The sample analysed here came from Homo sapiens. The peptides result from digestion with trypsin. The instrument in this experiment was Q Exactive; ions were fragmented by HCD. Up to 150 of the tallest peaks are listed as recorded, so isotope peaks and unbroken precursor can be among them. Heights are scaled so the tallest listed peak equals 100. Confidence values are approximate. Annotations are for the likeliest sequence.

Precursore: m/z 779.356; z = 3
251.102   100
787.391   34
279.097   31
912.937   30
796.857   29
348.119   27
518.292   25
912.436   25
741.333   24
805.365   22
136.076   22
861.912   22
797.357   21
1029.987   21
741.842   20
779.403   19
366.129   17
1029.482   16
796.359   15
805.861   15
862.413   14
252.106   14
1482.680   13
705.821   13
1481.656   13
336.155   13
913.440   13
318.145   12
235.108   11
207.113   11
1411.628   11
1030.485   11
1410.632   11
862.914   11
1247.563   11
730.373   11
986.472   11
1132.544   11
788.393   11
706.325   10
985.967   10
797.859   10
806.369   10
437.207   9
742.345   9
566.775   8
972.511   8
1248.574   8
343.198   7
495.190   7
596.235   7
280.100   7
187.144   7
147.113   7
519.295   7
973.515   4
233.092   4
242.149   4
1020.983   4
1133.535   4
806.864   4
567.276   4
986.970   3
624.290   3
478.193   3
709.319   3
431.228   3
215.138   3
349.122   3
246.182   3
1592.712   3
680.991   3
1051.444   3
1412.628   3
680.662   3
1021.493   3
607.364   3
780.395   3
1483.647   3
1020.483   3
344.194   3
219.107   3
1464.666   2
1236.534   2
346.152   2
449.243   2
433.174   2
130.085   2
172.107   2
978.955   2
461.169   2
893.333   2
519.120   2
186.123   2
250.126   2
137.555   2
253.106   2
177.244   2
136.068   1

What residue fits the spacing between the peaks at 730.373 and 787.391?
Taking the difference yields 57.018, in agreement with glycine (G), residue mass 57.021.

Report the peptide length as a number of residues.
Residue count: 21.

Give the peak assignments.
130.085	y1-17
136.076	Y immonium
147.113	y1
186.123	internal GK
187.144	internal TI-28
207.113	internal SF-28
215.138	internal TI
235.108	internal SF
242.149	internal IQ
246.182	y2
251.102	a2
252.106	a2 13C
279.097	b2
280.100	b2 13C
318.145	internal SFT-18
336.155	internal SFT
343.198	y3-17
346.152	internal C(+57.02)GK
348.119	b3-18
349.122	b3-18 13C
366.129	b3
449.243	y9-18^2+
478.193	internal QAYD
495.190	b4-18
518.292	y5
519.295	y5 13C
566.775	y11^2+
567.276	y11^2+ 13C
596.235	b5-18
624.290	y12^2+
705.821	y13^2+
706.325	y13^2+ 13C
709.319	b6-18
730.373	y7
741.333	y14^2+
741.842	y14^2+ 13C
742.345	y14^2+ 13C2
787.391	y8
788.393	y8 13C
796.359	y15-18^2+
796.857	y15-17^2+
797.357	y15-17^2+ 13C
797.859	y15-17^2+ 13C2
805.365	y15^2+
805.861	y15^2+ 13C
806.369	y15^2+ 13C2
806.864	y15^2+ 13C3
861.912	y16^2+
862.413	y16^2+ 13C
862.914	y16^2+ 13C2
912.436	y17^2+
912.937	y17^2+ 13C
913.440	y17^2+ 13C2
972.511	y10
973.515	y10 13C
985.967	y18^2+
986.472	y18^2+ 13C
986.970	y18^2+ 13C2
1020.483	y19-18^2+
1020.983	y19-17^2+
1021.493	y19-17^2+ 13C
1029.482	y19^2+
1029.987	y19^2+ 13C
1030.485	y19^2+ 13C2
1132.544	y11
1247.563	y12
1248.574	y12 13C
1410.632	y13
1411.628	y13 13C
1412.628	y13 13C2
1481.656	y14
1592.712	y15-17

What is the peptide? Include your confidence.
DYSFTIQAYDC(+57.02)GKGPDGTNVK
Confidence in the match: very high

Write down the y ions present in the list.
y1, y2, y5, y7, y8, y10, y11, y12, y13, y14, y15, y16, y17, y18 and y19.